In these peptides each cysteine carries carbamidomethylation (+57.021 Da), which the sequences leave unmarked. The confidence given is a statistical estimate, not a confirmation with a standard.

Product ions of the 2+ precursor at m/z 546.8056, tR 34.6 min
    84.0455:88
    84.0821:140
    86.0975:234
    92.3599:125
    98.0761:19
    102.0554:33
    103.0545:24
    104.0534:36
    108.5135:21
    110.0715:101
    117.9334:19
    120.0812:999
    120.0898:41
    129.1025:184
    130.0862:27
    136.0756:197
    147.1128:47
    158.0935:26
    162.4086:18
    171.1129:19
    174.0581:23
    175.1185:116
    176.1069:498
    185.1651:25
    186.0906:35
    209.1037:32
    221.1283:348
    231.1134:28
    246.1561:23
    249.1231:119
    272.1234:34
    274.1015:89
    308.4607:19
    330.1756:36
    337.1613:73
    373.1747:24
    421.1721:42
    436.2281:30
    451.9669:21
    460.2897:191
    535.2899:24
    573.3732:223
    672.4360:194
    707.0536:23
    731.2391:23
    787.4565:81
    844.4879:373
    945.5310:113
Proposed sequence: FTGDVILTAR (99%)
Modifications: none; Molecular formula: C49H81N13O15; Monoisotopic mass: 1091.5975 Da; Precursor error: -0.8 ppm; Matched intensity: 62%; Backbone bonds with an ion: 8 of 9; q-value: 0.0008; Neutral mass: 1091.597 Da
Fragment annotation: L/I immonium at 86.0975; F immonium at 120.0812; y1-NH3 at 158.0935; y1 at 175.1185; a2 at 221.1283; b2-H2O at 231.1134; y2 at 246.1561; b2 at 249.1231; int GDV at 272.1234; int TGD at 274.1015; y3-NH3 at 330.1756; b4 at 421.1721; y4 at 460.2897; y5 at 573.3732; y6 at 672.4360; y7 at 787.4565; y8 at 844.4879; y9 at 945.5310

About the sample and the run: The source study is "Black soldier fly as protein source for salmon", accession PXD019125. This sample is of Salmo salar origin. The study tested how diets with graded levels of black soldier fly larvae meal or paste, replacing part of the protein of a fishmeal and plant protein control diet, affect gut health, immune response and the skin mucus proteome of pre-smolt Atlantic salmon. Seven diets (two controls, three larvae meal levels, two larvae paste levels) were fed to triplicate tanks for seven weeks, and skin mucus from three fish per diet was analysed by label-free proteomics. Sample conditions: material: skin mucus; time: 7 weeks of feeding. The protease here was trypsin. Spectra were recorded on Q Exactive using HCD fragmentation.